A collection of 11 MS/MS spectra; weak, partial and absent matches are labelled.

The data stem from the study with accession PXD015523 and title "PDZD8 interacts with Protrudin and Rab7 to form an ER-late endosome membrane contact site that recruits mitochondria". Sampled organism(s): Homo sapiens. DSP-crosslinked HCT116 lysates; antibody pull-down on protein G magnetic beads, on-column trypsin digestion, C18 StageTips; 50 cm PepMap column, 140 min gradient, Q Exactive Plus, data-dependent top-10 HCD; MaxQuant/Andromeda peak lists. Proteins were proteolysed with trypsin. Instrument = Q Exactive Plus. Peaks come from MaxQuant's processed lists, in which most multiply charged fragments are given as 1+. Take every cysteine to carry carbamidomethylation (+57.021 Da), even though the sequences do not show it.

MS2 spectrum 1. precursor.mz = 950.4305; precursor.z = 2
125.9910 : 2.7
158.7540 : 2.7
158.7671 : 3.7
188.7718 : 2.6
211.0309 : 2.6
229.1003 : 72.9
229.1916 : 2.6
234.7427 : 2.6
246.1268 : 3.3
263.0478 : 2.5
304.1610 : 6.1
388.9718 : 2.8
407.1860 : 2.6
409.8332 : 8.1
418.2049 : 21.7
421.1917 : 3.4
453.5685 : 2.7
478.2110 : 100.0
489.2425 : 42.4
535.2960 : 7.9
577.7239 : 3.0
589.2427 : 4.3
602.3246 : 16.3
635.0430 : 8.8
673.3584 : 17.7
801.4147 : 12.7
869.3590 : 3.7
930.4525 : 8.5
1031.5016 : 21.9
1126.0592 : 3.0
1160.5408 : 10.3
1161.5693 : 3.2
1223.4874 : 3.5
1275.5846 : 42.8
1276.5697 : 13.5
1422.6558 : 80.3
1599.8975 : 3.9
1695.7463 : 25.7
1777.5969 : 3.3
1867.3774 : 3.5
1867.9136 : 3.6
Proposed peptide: not identified

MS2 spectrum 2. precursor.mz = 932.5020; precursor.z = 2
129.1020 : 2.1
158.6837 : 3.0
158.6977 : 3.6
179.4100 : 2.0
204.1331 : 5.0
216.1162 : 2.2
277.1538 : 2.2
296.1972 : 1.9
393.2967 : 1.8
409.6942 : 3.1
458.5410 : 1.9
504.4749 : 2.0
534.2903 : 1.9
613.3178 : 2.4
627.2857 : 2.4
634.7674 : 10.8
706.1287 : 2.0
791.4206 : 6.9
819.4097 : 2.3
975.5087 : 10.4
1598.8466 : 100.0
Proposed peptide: no peptide assigned

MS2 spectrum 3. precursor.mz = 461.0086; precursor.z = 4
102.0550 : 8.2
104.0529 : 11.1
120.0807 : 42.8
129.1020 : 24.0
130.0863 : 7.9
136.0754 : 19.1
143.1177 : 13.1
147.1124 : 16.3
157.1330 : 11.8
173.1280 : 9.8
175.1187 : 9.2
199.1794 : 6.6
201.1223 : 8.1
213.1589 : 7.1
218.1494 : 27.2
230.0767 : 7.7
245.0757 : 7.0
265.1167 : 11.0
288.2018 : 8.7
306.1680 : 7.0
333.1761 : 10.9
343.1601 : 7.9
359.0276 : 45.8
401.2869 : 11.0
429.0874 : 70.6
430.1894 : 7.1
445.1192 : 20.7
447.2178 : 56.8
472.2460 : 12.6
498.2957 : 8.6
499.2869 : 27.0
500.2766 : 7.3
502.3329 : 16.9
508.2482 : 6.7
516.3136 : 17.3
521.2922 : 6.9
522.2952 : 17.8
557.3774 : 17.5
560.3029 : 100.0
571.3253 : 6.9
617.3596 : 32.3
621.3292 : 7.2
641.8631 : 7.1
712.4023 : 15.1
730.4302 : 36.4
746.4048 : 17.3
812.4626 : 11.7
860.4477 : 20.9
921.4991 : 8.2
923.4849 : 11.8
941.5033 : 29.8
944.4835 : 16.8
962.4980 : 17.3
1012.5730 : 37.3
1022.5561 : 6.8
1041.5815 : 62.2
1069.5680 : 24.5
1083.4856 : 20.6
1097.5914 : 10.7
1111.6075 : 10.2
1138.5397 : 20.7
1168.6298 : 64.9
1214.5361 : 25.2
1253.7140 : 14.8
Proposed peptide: IRKEGLDEVAGIINDAK
Chance of being right: 0.99
Fragment ions: y1 at 147.1124 | y2 at 218.1494 | y3 at 333.1761 | y4 at 447.2178 | y5 at 560.3029 | b7 at 812.4626 | b8 at 941.5033 | b10 at 1111.6075 | b11 at 1168.6298 | y1-H2O at 129.1020 | y1-NH3 at 130.0863 | y2-NH3 at 201.1223 | y4-NH3 at 430.1894 | y7-H2O at 712.4023 | b8-H2O at 923.4849 | b9-H2O at 1022.5561 | b14-NH3(2+) at 746.4048 | int IND at 343.1601 | immonium E at 102.0550

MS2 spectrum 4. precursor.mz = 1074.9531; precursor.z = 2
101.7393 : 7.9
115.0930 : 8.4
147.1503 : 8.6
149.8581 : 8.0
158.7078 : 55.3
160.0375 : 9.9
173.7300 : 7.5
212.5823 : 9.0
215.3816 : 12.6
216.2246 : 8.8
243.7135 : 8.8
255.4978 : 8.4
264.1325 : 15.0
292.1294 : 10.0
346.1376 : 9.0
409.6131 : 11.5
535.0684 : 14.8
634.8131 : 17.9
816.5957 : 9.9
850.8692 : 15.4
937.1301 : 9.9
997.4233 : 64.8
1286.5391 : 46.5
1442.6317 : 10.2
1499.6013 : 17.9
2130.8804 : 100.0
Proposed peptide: NGSYDIGM[Oxidation]ACGVESMSLADR
Chance of being right: 0.45
Close rivals: NGSYDIGMACGVESM[Oxidation]SLADR (prob. 0.15)
Fragment ions, taking the likeliest candidate: y13 at 1442.6317 | y14 at 1499.6013

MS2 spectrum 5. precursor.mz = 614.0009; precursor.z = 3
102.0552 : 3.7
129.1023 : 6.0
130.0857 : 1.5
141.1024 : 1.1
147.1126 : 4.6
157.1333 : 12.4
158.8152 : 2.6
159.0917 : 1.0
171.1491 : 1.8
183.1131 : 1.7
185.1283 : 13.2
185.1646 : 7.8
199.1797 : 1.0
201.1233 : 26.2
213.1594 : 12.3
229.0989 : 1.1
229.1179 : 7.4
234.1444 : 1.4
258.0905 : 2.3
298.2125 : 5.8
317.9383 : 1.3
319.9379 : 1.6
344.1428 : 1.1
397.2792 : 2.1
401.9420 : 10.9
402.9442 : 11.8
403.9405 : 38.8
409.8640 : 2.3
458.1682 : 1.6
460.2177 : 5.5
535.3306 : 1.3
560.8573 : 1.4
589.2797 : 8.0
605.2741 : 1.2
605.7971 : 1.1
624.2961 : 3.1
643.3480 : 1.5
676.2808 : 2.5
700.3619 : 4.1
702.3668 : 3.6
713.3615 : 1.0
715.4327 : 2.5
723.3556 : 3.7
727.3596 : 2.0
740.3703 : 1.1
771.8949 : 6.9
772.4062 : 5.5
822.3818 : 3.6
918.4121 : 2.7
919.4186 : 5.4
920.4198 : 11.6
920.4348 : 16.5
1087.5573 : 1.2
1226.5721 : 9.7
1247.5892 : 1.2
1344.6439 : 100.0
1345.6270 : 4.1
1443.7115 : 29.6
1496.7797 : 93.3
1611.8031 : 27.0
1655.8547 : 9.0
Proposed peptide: ALIVVPCAEGKIPEESK
Chance of being right: 0.99
Fragment ions: y1 at 147.1126 | y2 at 234.1444 | y5 at 589.2797 | y6 at 702.3668 | y10 at 1087.5573 | y11 at 1247.5892 | y11(2+) at 624.2961 | y12 at 1344.6439 | y13 at 1443.7115 | y14(2+) at 771.8949 | y15 at 1655.8547 | b2 at 185.1283 | b3 at 298.2125 | b4 at 397.2792 | y1-H2O at 129.1023 | y1-NH3 at 130.0857 | y13-H2O(2+) at 713.3615 | a2 at 157.1333 | int PCAE at 458.1682 | immonium E at 102.0552

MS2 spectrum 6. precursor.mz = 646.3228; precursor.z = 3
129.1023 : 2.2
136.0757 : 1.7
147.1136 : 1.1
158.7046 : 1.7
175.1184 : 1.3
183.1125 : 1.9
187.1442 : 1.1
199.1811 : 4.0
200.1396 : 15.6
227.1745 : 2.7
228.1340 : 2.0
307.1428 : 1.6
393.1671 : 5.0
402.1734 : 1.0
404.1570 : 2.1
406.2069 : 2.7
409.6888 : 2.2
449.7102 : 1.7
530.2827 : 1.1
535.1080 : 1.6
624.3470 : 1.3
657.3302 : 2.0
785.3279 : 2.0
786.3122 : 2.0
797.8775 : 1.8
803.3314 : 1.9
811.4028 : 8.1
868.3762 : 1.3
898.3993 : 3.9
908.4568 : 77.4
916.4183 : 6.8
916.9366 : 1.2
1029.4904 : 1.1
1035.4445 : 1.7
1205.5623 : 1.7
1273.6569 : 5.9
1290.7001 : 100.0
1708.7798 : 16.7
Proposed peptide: M[Oxidation]GQAPSQSLLPPAQDQPR
Chance of being right: 0.90
Fragment ions: y1 at 175.1184 | y7 at 811.4028 | y7(2+) at 406.2069 | y8 at 908.4568 | b4 at 404.1570 | b8 at 803.3314 | b9 at 916.4183 | b10 at 1029.4904 | b8-H2O at 785.3279 | b8-NH3 at 786.3122 | b9-H2O at 898.3993

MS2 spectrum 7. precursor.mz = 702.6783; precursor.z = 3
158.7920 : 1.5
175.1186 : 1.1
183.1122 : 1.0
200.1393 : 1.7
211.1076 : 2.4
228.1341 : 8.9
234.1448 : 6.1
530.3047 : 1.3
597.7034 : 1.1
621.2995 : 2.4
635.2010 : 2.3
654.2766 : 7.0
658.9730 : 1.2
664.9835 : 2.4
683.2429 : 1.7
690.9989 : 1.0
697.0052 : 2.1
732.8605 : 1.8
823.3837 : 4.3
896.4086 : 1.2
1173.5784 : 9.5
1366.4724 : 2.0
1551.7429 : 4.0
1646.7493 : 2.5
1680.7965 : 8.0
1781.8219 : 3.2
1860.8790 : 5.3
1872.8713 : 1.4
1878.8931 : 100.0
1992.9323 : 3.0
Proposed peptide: INPTESTSKAEENEKVDSK
Chance of being right: 0.90
Fragment ions: y2 at 234.1448 | y13(2+) at 732.8605 | y14 at 1551.7429 | y15 at 1680.7965 | y16 at 1781.8219 | y17 at 1878.8931 | y18 at 1992.9323 | y18(3+) at 664.9835 | b2 at 228.1341 | b17 at 1872.8713 | y17-H2O at 1860.8790 | b2-NH3 at 211.1076 | a2 at 200.1393 | precursor-NH3(3+) at 697.0052

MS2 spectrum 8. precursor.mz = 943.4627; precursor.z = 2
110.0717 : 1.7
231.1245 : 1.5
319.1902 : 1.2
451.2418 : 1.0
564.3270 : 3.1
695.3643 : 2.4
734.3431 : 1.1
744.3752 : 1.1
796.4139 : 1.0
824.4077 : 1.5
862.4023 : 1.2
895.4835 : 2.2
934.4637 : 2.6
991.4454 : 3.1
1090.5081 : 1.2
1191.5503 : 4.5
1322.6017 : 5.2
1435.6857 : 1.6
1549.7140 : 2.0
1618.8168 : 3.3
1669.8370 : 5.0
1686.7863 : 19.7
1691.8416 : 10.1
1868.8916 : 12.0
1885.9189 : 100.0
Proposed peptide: AKHNLMTVEQNNGSSQK
Chance of being right: 0.99
Fragment ions: y7 at 734.3431 | y8 at 862.4023 | y9 at 991.4454 | y10 at 1090.5081 | y11 at 1191.5503 | y12 at 1322.6017 | y13 at 1435.6857 | y15 at 1686.7863 | b4 at 451.2418 | b5 at 564.3270 | b6 at 695.3643 | b7 at 796.4139 | b8 at 895.4835 | b3-H2O at 319.1902 | precursor-H2O(2+) at 934.4637 | precursor at 1885.9189 | immonium H at 110.0717

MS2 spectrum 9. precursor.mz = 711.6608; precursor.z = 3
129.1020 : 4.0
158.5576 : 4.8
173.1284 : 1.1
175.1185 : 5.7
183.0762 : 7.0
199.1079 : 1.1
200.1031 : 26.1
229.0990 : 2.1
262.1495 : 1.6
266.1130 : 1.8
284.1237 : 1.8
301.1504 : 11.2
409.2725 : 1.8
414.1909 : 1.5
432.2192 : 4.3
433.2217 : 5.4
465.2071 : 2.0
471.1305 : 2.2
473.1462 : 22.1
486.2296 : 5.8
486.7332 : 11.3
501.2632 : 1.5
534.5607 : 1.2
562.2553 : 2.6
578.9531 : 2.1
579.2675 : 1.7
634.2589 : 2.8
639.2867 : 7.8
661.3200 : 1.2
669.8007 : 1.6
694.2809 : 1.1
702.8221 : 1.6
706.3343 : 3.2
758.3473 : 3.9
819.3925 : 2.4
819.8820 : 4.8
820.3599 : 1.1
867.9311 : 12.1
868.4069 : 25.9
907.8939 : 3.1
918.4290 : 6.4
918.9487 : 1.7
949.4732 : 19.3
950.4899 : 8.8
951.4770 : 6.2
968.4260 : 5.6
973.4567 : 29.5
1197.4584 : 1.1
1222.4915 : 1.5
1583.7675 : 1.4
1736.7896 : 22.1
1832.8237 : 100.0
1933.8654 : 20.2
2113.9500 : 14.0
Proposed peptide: no confident match

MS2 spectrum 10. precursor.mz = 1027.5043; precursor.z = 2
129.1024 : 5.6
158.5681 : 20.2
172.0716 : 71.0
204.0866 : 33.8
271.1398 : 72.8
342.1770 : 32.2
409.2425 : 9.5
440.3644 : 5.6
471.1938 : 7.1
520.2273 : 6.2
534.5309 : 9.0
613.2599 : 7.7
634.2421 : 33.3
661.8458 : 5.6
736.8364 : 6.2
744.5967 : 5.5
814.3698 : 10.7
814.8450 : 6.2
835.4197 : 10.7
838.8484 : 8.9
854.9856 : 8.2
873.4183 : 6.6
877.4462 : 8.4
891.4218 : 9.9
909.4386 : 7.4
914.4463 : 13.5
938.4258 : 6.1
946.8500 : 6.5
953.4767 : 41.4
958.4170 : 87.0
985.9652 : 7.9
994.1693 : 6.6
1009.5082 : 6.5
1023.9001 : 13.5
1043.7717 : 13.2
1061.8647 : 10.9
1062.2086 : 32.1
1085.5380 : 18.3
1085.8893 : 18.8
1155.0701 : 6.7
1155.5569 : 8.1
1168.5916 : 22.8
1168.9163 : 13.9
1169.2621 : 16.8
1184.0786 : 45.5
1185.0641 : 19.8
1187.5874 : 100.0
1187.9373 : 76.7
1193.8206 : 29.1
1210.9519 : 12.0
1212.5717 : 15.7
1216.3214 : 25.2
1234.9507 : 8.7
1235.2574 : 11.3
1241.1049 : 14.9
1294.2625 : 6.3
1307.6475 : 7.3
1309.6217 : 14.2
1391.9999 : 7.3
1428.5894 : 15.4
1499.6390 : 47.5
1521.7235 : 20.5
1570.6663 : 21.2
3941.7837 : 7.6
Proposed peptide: no confident match

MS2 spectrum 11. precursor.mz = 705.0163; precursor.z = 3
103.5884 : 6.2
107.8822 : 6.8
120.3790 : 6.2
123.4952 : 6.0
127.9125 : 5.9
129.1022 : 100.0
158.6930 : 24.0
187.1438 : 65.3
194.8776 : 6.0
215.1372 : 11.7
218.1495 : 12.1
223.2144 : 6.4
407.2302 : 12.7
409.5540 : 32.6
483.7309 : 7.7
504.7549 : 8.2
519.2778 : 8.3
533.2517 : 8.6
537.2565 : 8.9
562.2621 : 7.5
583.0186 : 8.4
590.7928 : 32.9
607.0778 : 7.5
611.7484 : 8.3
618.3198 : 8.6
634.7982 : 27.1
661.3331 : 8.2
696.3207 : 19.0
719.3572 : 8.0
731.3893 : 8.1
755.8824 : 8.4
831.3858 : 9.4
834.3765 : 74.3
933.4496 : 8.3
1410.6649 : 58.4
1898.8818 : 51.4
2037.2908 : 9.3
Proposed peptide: none found